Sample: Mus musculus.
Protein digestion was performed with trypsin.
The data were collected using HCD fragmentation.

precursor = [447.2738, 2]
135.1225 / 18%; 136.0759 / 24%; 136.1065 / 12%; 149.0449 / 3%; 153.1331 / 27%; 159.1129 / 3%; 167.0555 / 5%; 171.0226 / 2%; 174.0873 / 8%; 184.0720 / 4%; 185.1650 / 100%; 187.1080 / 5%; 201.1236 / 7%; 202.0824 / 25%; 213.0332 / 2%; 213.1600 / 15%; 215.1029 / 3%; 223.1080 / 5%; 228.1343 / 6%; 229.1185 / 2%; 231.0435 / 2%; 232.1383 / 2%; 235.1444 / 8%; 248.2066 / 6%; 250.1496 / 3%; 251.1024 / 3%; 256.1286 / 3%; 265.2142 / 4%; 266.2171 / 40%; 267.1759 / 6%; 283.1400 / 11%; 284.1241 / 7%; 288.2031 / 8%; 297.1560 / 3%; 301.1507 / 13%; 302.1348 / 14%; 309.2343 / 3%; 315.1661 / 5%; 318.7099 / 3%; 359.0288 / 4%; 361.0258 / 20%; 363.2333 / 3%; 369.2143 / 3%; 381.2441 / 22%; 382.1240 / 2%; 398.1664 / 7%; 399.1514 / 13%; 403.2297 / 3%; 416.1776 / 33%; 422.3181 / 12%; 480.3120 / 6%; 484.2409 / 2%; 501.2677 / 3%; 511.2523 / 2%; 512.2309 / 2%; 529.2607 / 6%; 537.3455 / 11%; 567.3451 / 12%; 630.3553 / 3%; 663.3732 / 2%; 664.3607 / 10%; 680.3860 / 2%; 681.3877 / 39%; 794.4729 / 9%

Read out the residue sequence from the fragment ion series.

With m/z 447.2738 and charge 2+, the precursor has a neutral mass of 892.533 Da.

y ladder from the C-terminus, baseline water + proton = 19.018:
y1 153.1331: +134.1153 = K(+6.02)
y2 266.2171: +113.0840 = L/I
y3 381.2441: +115.0270 = D
y4 480.3120: +99.0679 = V
y5 567.3451: +87.0331 = S
y6 681.3877: +114.0426 = N
y7 794.4729: +113.0852 = L/I
Going from the last y ion to the whole peptide (MH+): 99.07 = V

Sequence matched: VINSVDIK[Label:13C(6)] (theoretical mass 892.533 Da). The mass differences alone cannot distinguish L from I.

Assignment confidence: 0.99
Marked peaks: {"153.1331": "y1", "266.2171": "y2", "381.2441": "y3", "480.3120": "y4", "567.3451": "y5", "681.3877": "y6", "794.4729": "y7", "213.1600": "b2", "135.1225": "y1-H2O", "136.1065": "y1-NH3", "248.2066": "y2-H2O", "363.2333": "y3-H2O", "663.3732": "y6-H2O", "664.3607": "y6-NH3", "185.1650": "a2", "159.1129": "int. SV-CO", "174.0873": "int. NS-CO", "184.0720": "int. NS-H2O", "187.1080": "int. SV", "201.1236": "int. DI-CO", "202.0824": "int. NS", "215.1029": "int. VD", "228.1343": "int. IN", "229.1185": "int. DI", "283.1400": "int. NSV-H2O", "284.1241": "int. SVD-H2O", "297.1560": "int. INS-H2O", "301.1507": "int. NSV", "302.1348": "int. SVD", "315.1661": "int. INS", "416.1776": "int. NSVD"}